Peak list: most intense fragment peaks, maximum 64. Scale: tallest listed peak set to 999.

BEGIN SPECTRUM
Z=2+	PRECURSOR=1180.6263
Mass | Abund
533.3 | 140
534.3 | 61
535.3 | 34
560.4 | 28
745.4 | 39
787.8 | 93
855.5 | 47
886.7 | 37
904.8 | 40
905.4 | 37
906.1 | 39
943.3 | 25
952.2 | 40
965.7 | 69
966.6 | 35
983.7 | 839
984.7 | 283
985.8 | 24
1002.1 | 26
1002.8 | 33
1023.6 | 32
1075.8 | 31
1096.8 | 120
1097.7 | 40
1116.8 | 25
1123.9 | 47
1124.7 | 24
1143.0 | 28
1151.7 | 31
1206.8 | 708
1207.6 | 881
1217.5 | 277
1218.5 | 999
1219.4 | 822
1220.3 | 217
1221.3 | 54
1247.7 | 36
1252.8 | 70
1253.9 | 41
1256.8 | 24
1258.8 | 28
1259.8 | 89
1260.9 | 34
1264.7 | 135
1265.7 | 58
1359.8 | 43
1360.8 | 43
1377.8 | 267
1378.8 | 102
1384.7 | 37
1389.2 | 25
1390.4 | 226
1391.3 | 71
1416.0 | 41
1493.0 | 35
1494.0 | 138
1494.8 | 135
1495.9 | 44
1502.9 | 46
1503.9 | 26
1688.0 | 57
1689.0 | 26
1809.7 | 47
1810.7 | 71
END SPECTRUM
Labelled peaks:
- 886.7: y8
- 965.7: y9-H2O
- 983.7: y9
- 984.7: y9 13C
- 1002.1: y18^2
- 1075.8: y19^2
- 1096.8: y10
- 1097.7: y10 13C
- 1247.7: b11-NH3
- 1252.8: y12
- 1253.9: y12 13C
- 1264.7: b11
- 1265.7: b11 13C
- 1359.8: b12-H2O
- 1377.8: b12
- 1378.8: b12 13C
- 1416.0: y13
- 1502.9: y14
- 1503.9: y14 13C
- 1688.0: y16
- 1689.0: y16 13C
Leading candidate: IPFWEGQSYGVIPPGTK(+42.05)INSK
Est. probability: 70%
Could also be: IPFWEGQSYGVIPPGTKINSK(+42.05) 10%
Too few site-determining ions to place the modification firmly.

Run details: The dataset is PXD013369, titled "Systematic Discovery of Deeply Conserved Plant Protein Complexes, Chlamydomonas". The sample derives from Chlamydomonas reinhardtii. The sample: run type: fraction series; strain: UTEX 2337 (cell wall-less); material: whole cells; extract: nuclear extract (CelLytic PN kit); method: size exclusion fractionation (BioSep-SEC-s4000), Orbitrap Fusion; fraction: 34. The proteins were cleaved with trypsin. Fragment m/z values are accurate only to about 0.5.